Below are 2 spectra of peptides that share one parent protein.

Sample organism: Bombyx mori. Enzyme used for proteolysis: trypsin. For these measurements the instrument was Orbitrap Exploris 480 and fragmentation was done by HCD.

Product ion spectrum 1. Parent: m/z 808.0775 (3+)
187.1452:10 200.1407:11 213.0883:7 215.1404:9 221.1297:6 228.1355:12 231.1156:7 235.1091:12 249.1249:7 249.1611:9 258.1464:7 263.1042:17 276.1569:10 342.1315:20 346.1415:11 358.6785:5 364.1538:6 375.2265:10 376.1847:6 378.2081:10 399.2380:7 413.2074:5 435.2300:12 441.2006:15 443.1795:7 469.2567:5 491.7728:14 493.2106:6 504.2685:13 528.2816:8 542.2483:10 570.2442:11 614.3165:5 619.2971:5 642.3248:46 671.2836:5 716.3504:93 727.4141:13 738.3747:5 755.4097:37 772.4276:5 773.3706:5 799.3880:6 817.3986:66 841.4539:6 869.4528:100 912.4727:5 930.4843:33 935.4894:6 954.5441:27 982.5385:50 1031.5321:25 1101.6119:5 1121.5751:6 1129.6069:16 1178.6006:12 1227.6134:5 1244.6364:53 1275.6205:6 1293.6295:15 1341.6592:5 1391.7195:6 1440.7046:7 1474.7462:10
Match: RLEENINIFDFTLTPDEVEK - 99%
Labelled peaks:
187.1452 10 TL-CO internal
200.1407 11 NI-CO internal
213.0883 7 PD internal
215.1404 9 TL internal
221.1297 6 FT-CO internal
228.1355 12 NI internal
231.1156 7 FT-H2O internal
235.1091 12 FD-CO internal
249.1249 7 FT internal
249.1611 9 unassigned
258.1464 7 y2-H2O
263.1042 17 FD internal
276.1569 10 y2
342.1315 20 PDE internal
346.1415 11 DFT-H2O internal
358.6785 5 y6++
364.1538 6 DFT internal
375.2265 10 y3
376.1847 6 unassigned
378.2081 10 b6++
399.2380 7 b3
413.2074 5 unassigned
435.2300 12 b7++
441.2006 15 PDEV internal
443.1795 7 TPDE internal
469.2567 5 unassigned
491.7728 14 b8++
493.2106 6 unassigned
504.2685 13 y4
528.2816 8 b4
542.2483 10 unassigned
570.2442 11 PDEVE internal
614.3165 5 unassigned
619.2971 5 y5
642.3248 46 b5
671.2836 5 unassigned
716.3504 93 y6
727.4141 13 a6
738.3747 5 unassigned
755.4097 37 b6
772.4276 5 unassigned
773.3706 5 unassigned
799.3880 6 y7-H2O
817.3986 66 y7
841.4539 6 a7
869.4528 100 b7
912.4727 5 y8-H2O
930.4843 33 y8
935.4894 6 unassigned
954.5441 27 a8
982.5385 50 b8
1031.5321 25 y9
1101.6119 5 a9
1121.5751 6 unassigned
1129.6069 16 b9
1178.6006 12 y10
1227.6134 5 b10-NH3
1244.6364 53 b10
1275.6205 6 y11-H2O
1293.6295 15 y11
1341.6592 5 unassigned
1391.7195 6 unassigned
1440.7046 7 y12
1474.7462 10 b12-H2O

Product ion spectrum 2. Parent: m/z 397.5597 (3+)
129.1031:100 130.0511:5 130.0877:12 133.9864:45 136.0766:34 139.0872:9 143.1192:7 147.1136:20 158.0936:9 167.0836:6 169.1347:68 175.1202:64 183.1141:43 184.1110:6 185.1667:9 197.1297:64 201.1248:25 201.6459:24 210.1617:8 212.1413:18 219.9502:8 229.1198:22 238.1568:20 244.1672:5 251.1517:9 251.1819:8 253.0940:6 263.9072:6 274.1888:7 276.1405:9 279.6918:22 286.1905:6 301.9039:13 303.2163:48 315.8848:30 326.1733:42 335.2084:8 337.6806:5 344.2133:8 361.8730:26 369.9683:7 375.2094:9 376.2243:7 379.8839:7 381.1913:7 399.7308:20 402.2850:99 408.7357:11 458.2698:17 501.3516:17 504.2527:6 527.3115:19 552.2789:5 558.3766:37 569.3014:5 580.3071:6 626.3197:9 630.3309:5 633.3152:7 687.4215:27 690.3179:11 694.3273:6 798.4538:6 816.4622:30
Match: M[+15.9949]KVEEGVVKR - 99%
Labelled peaks:
129.1031 100 unassigned
130.0511 5 unassigned
130.0877 12 unassigned
133.9864 45 unassigned
136.0766 34 unassigned
139.0872 9 unassigned
143.1192 7 unassigned
147.1136 20 unassigned
158.0936 9 y1-NH3
167.0836 6 unassigned
169.1347 68 unassigned
175.1202 64 y1
183.1141 43 unassigned
184.1110 6 unassigned
185.1667 9 unassigned
197.1297 64 unassigned
201.1248 25 unassigned
201.6459 24 y3++
210.1617 8 unassigned
212.1413 18 b2-CH4SO
219.9502 8 unassigned
229.1198 22 unassigned
238.1568 20 unassigned
244.1672 5 unassigned
251.1517 9 unassigned
251.1819 8 y4++
253.0940 6 unassigned
263.9072 6 unassigned
274.1888 7 unassigned
276.1405 9 b2
279.6918 22 y5++
286.1905 6 y2-NH3
301.9039 13 unassigned
303.2163 48 y2
315.8848 30 unassigned
326.1733 42 unassigned
335.2084 8 y6-H2O++
337.6806 5 unassigned
344.2133 8 y6++
361.8730 26 unassigned
369.9683 7 unassigned
375.2094 9 b3
376.2243 7 precursor-CH4SO+++
379.8839 7 unassigned
381.1913 7 unassigned
399.7308 20 y7-H2O++
402.2850 99 y3
408.7357 11 y7++
458.2698 17 y8++
501.3516 17 y4
504.2527 6 b4
527.3115 19 unassigned
552.2789 5 unassigned
558.3766 37 y5
569.3014 5 b5-CH4SO
580.3071 6 unassigned
626.3197 9 b6-CH4SO
630.3309 5 unassigned
633.3152 7 unassigned
687.4215 27 y6
690.3179 11 b6
694.3273 6 unassigned
798.4538 6 y7-H2O
816.4622 30 y7

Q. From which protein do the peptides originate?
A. 3DE-3beta-reductase (101735876, A0A1B2G267).

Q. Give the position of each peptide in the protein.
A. MKVEEGVVKR (91-100), RLEENINIFDFTLTPDEVEK (286-305).

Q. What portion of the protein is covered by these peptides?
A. The sequence coverage is 30 of 343 residues, equal to 9%.